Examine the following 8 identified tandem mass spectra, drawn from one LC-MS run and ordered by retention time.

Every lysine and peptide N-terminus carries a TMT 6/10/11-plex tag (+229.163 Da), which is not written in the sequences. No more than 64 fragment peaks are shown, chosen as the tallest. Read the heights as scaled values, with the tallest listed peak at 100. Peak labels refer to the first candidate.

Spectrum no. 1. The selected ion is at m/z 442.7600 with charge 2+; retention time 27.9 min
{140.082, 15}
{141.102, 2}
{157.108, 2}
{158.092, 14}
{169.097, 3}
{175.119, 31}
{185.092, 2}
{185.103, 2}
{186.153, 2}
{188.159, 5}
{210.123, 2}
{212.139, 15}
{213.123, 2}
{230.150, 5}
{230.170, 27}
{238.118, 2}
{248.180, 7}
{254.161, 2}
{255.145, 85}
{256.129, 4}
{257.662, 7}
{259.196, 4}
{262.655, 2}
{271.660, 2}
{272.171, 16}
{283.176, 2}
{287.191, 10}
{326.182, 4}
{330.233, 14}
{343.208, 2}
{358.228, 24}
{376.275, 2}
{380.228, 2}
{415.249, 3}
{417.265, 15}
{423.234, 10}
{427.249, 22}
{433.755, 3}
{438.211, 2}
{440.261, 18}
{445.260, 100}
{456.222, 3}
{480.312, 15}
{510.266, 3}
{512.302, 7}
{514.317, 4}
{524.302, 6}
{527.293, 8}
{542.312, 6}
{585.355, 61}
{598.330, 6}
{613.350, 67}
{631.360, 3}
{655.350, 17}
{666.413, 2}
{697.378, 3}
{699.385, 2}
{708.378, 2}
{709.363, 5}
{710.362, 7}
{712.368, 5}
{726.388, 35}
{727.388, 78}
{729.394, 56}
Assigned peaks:
175.119 y1 +R
272.171 y2 +P
343.208 y3 +A
440.261 y4 +P
527.293 y5 +S
598.330 y6 +A
287.191 b1 +G
358.228 b2 +A
445.260 b3 +S
542.312 b4 +P
613.350 b5 +A
157.108 y1-18
158.092 y1-17
254.161 y2-18
255.145 y2-17
326.182 y3-17
423.234 y4-17
510.266 y5-17
427.249 b3-18
524.302 b4-18
259.196 a1
330.233 a2
417.265 a3
514.317 a4
585.355 a5
433.755 precursor-18(2+)
141.102 int PA-28
169.097 int PA
185.092 int SP
238.118 int ASP-18
256.129 int ASP
230.170 tag ion
Rank 1: GASPAPR
Assignment confidence: 0.99
Calculated mass: 883.5079 Da

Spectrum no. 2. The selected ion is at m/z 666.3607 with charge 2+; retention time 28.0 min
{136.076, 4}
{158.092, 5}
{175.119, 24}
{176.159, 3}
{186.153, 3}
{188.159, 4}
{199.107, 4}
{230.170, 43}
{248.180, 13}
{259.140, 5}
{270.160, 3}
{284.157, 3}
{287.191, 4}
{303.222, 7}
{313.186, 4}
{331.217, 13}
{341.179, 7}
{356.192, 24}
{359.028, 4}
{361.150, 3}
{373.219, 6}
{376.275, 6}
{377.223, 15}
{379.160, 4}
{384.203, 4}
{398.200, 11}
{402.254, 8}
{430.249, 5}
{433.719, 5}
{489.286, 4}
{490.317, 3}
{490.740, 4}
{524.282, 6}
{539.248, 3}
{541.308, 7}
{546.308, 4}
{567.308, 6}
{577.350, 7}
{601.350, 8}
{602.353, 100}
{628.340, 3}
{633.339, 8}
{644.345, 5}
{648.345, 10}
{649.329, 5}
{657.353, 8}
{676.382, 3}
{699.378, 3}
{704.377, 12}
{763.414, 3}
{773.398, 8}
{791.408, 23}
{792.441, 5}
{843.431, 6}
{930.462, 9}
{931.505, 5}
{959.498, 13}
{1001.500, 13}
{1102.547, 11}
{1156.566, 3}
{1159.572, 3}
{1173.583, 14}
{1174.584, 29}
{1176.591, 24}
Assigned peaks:
175.119 y1 +R
373.219 y3 +PT
541.308 y5 +PA
628.340 y6 +S
699.378 y7 +A
843.431 y9 +GS
930.462 y10 +S
1001.500 y11 +A
331.217 b1 +T
402.254 b2 +A
489.286 b3 +S
546.308 b4 +G
633.339 b5 +S
704.377 b6 +A
791.408 b7 +S
959.498 b9 +PA
158.092 y1-17
259.140 y2-17
356.192 y3-17
524.282 y5-17
773.398 b7-18
303.222 a1
676.382 a6
763.414 a7
931.505 a9
657.353 precursor-18(2+)
230.170 tag ion
Rank 1: TASGSASPAPTR
Assignment confidence: 0.99
Calculated mass: 1330.7044 Da
Species: Drosophila melanogaster

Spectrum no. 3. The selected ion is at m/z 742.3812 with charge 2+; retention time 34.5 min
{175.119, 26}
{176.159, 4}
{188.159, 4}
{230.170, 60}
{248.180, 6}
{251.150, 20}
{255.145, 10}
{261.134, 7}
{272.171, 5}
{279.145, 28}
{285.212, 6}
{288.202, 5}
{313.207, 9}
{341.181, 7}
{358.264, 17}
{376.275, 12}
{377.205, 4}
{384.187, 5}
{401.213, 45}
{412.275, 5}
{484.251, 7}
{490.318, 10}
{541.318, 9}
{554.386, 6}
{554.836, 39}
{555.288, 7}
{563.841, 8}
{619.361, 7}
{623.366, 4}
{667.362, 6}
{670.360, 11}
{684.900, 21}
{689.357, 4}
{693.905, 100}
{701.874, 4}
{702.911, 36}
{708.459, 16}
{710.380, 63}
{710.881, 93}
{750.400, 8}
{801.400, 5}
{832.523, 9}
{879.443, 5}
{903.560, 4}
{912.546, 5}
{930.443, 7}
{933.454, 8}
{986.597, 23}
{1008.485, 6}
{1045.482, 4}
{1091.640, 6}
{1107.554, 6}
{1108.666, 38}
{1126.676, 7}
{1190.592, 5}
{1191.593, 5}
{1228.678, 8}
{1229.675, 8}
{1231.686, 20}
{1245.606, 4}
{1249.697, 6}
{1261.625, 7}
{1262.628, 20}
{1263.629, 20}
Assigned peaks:
376.275 y1 +K
490.318 y2 +N
619.361 y3 +E
750.400 y4 +M
879.443 y5 +E
1008.485 y6 +E
1107.554 y7 +V
377.205 b1 +M(ox)
358.264 y1-18
412.275 b2-64
541.318 b3-64
670.360 b4-64
801.400 b5-64
930.443 b6-64
710.380 precursor-64(2+)
230.170 tag ion
710.881 precursor-64(2+)+i
Rank 1: M(ox)VEEMENK
Assignment confidence: 0.90
Calculated mass: 1482.7464 Da
Species: Drosophila melanogaster

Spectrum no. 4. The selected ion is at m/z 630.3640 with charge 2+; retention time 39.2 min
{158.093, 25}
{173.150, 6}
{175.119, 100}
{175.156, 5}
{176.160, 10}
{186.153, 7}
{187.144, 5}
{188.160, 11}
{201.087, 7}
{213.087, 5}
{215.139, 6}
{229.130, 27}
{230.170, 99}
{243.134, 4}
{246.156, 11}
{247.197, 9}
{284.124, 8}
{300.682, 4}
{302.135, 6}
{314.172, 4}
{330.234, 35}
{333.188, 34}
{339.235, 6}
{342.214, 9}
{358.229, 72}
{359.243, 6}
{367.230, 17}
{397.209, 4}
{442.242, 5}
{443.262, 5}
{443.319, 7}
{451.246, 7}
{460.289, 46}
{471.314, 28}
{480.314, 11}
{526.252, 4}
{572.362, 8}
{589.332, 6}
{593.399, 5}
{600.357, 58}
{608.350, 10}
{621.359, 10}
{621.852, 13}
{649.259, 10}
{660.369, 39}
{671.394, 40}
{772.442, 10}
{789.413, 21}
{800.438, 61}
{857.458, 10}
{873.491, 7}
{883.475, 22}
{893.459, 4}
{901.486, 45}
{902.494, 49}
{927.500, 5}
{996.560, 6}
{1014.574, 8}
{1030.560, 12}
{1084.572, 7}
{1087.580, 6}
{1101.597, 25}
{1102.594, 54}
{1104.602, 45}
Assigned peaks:
175.119 y1 +R
246.156 y2 +A
359.243 y3 +L
460.289 y4 +T
589.332 y5 +E
660.369 y6 +A
789.413 y7 +E
902.494 y8 +L
358.229 b1 +Q
471.314 b2 +L
600.357 b3 +E
671.394 b4 +A
800.438 b5 +E
901.486 b6 +T
1014.574 b7 +L
158.093 y1-17
229.130 y2-17
342.214 y3-17
443.262 y4-17
883.475 b6-18
996.560 b7-18
330.234 a1
443.319 a2
572.362 a3
772.442 a5
873.491 a6
621.359 precursor-18(2+)
621.852 precursor-17(2+)
187.144 int TL-28
201.087 int EA
215.139 int TL
243.134 int LE
284.124 int AET-18
302.135 int AET
314.172 int LEA
230.170 tag ion
Rank 1: QLEAETLAR
Assignment confidence: 0.99
Calculated mass: 1258.7084 Da
Species: Drosophila melanogaster

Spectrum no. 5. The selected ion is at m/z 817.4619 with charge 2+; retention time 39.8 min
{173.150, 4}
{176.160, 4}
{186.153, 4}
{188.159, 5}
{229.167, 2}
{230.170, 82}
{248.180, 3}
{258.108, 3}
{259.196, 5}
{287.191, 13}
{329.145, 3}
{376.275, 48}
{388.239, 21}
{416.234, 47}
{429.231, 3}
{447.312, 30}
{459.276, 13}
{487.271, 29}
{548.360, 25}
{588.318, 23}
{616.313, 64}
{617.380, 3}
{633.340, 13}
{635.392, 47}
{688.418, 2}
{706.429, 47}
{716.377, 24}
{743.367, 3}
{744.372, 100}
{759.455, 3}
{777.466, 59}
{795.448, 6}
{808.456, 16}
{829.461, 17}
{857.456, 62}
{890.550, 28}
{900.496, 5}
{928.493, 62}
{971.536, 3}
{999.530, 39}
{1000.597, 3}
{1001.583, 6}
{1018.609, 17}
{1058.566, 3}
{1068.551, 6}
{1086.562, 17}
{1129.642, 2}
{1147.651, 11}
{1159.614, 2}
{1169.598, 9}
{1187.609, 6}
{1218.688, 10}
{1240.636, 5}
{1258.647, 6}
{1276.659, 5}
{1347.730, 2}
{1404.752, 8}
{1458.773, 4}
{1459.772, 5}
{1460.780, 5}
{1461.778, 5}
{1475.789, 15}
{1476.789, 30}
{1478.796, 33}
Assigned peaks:
376.275 y1 +K
447.312 y2 +A
548.360 y3 +T
635.392 y4 +S
706.429 y5 +A
777.466 y6 +A
890.550 y7 +L
1018.609 y8 +Q
1147.651 y9 +E
1218.688 y10 +A
1347.730 y11 +E
287.191 b1 +G
416.234 b2 +E
487.271 b3 +A
616.313 b4 +E
744.372 b5 +Q
857.456 b6 +L
928.493 b7 +A
999.530 b8 +A
1086.562 b9 +S
1187.609 b10 +T
1258.647 b11 +A
617.380 y4-18
688.418 y5-18
759.455 y6-18
1000.597 y8-18
1001.583 y8-17
1129.642 y9-18
1068.551 b9-18
1169.598 b10-18
1240.636 b11-18
259.196 a1
388.239 a2
459.276 a3
588.318 a4
716.377 a5
829.461 a6
900.496 a7
971.536 a8
1058.566 a9
1159.614 a10
808.456 precursor-18(2+)
258.108 int EQ
329.145 int AEQ
230.170 tag ion
Rank 1: GEAEQLAASTAK
Assignment confidence: 0.99
Calculated mass: 1632.9088 Da

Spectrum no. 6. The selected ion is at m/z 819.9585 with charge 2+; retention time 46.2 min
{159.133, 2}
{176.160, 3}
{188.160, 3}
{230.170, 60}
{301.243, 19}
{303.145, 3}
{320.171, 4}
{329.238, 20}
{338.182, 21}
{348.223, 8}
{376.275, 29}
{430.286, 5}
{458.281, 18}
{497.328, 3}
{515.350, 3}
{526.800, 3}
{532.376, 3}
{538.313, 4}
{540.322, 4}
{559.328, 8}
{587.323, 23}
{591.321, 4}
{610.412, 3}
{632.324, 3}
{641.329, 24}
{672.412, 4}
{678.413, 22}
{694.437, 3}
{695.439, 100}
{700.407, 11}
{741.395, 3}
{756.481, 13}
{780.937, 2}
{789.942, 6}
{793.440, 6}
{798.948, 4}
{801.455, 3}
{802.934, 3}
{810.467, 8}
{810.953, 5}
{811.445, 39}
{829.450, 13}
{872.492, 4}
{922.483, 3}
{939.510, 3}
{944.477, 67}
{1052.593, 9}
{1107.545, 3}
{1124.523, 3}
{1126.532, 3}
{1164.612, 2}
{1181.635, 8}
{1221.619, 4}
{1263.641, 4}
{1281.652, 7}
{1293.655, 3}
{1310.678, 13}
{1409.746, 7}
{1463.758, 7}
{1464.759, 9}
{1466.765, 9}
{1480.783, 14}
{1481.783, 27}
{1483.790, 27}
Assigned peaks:
376.275 y1 +K
532.376 y2 +R
695.439 y3 +Y
810.467 y4 +D
939.510 y5 +E
1052.593 y6 +L
526.800 y6(2+)
1181.635 y7 +E
591.321 y7(2+)
1310.678 y8 +E
329.238 b1 +V
458.281 b2 +E
587.323 b3 +E
700.407 b4 +L
829.450 b5 +E
944.477 b6 +D
1107.545 b7 +Y
1263.641 b8 +R
632.324 b8(2+)
515.350 y2-17
678.413 y3-17
793.440 y4-17
922.483 y5-17
1164.612 y7-17
1293.655 y8-17
301.243 a1
430.286 a2
559.328 a3
672.412 a4
801.455 a5
810.953 precursor-18(2+)
811.445 precursor-17(2+)
320.171 int YR
230.170 tag ion
Rank 1: VEELEDYRK
Assignment confidence: 0.99
Calculated mass: 1637.9030 Da
Species: Drosophila melanogaster

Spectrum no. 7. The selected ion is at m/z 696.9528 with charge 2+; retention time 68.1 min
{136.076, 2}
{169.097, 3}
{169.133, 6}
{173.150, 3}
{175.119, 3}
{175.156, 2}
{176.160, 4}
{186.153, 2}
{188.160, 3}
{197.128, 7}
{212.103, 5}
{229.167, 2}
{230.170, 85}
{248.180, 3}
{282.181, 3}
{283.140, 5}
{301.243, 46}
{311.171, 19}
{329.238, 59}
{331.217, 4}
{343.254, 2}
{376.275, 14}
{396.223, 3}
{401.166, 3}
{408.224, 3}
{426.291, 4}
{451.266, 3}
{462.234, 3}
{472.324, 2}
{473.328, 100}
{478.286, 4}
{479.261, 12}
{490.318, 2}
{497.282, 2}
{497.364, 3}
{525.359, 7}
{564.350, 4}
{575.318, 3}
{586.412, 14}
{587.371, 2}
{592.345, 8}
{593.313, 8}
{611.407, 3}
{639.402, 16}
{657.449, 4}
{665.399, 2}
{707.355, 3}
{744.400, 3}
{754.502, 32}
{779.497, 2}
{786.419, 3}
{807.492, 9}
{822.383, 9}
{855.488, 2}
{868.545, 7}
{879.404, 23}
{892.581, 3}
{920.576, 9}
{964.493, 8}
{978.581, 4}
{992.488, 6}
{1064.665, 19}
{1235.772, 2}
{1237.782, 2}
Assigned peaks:
376.275 y1 +K
473.328 y2 +P
586.412 y3 +L
657.449 y4 +A
754.502 y5 +P
868.545 y6 +N
1064.665 y8 +PV
329.238 b1 +V
426.291 b2 +P
525.359 b3 +V
639.402 b4 +N
807.492 b6 +PA
920.576 b7 +L
301.243 a1
497.364 a3
611.407 a4
779.497 a6
892.581 a7
169.097 int PA
169.133 int PV-28
197.128 int PV
212.103 int NP
282.181 int PAL
283.140 int NPA
311.171 int PVN
396.223 int NPAL
408.224 int PVNP
479.261 int PVNPA
592.345 int PVNPAL
230.170 tag ion
Rank 1: VPVNPALPK
Assignment confidence: 0.99
Calculated mass: 1391.8906 Da

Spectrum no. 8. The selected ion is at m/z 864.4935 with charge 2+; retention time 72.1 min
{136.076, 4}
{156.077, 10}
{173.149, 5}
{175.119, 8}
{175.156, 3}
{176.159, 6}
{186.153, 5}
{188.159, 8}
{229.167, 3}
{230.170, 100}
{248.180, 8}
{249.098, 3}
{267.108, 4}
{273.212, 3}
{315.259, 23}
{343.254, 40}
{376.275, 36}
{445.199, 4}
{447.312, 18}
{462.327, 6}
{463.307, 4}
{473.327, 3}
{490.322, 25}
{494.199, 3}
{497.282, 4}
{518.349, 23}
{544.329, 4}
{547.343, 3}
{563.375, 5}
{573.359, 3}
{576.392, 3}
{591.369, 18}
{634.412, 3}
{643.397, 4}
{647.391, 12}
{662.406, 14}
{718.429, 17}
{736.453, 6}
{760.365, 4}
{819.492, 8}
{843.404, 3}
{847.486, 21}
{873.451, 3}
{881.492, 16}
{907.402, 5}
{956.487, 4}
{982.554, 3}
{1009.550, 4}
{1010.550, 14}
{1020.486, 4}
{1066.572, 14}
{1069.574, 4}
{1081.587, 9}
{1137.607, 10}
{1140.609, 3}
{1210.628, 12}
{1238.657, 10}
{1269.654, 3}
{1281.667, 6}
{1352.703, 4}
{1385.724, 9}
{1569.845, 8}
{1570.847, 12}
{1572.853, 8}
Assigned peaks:
376.275 y1 +K
447.312 y2 +A
518.349 y3 +A
647.391 y4 +E
718.429 y5 +A
881.492 y6 +Y
1009.550 y7 +Q
1066.572 y8 +G
1137.607 y9 +A
1238.657 y10 +T
1385.724 y11 +F
343.254 b1 +L
490.322 b2 +F
591.369 b3 +T
662.406 b4 +A
847.486 b6 +GQ
1010.550 b7 +Y
1081.587 b8 +A
1210.628 b9 +E
1281.667 b10 +A
1352.703 b11 +A
573.359 b3-18
315.259 a1
462.327 a2
563.375 a3
634.412 a4
819.492 a6
982.554 a7
136.076 Imm-Y
230.170 tag ion
Rank 1: LFTAGQYAEAAK
Assignment confidence: 0.99
Calculated mass: 1726.9660 Da
Species: Drosophila melanogaster

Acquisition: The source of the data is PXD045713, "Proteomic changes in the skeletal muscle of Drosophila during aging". The sample was prepared from Drosophila melanogaster. Sample details: run type: fraction series; strain: w1118; material: thorax (skeletal muscle), male; mixed conditions: age 1 week and 8 weeks; fraction: 6. For digestion, trypsin was used. Instrument: Orbitrap Fusion (fragmentation by HCD).